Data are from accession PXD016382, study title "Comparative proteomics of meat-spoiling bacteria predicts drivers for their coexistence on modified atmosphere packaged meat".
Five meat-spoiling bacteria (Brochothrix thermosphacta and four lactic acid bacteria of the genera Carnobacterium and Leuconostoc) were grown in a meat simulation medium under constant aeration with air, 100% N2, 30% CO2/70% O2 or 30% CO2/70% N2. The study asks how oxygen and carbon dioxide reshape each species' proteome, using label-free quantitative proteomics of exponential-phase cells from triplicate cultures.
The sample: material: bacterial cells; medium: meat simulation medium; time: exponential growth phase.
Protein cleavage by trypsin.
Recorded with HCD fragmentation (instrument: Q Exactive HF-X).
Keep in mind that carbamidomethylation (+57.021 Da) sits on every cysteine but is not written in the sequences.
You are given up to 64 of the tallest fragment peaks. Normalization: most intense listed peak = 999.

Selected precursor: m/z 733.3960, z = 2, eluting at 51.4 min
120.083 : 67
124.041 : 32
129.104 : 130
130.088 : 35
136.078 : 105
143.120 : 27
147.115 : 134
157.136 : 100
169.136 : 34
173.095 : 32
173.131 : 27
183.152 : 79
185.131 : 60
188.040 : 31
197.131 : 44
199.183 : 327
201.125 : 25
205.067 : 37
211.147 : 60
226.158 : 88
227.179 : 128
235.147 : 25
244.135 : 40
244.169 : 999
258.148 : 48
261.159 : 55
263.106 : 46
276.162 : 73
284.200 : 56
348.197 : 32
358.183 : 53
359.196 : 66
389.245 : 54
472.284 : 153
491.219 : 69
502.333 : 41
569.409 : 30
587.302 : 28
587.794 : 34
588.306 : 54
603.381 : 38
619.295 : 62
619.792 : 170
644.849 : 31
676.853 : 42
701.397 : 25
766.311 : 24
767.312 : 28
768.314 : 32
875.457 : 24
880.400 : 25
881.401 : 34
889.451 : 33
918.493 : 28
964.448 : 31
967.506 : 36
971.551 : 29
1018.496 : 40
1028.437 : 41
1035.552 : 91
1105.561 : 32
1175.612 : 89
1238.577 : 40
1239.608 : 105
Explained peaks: y1 +K (147.115); y2 +E (276.162); y3 +I (389.245); y4 +L (502.333); y5 +T (603.381); y9 (1035.552); y11 +GM[Oxidation] (1239.608); y12++ +L (676.853); b2 +IL (227.179); b3 +G (284.200); y1-H2O (129.104); y1-NH3 (130.088); y2-H2O (258.148); y9-CH4SO (971.551); y11-CH4SO (1175.612); y12-CH4SO++ (644.849); a2 (199.183); prec-CH4SO++ (701.397)
Matches:
1. ILGM[Oxidation]GDM[Oxidation]LTLIEK (very high, 99%)
Matched intensity: 31%
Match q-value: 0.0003
Precursor neutral mass: 1464.777 Da
Order not fixed by the main ion series: G5-L8